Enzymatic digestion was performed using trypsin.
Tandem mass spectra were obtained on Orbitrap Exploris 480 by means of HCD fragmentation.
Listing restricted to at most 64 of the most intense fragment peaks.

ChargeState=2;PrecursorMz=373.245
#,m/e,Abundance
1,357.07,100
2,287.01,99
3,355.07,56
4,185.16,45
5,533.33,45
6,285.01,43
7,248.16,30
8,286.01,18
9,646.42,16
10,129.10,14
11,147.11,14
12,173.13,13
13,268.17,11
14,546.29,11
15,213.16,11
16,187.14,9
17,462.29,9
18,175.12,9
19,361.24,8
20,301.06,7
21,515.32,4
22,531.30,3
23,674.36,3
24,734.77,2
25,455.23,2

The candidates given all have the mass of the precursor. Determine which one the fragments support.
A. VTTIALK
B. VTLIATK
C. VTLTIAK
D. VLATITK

D

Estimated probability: 99%
Marked peaks: y1-H2O at 129.10, y1 at 147.11, a2 at 185.16, b2 at 213.16, y2 at 248.16, y3 at 361.24, y4 at 462.29, y5-H2O at 515.32, y5 at 533.33, y6 at 646.42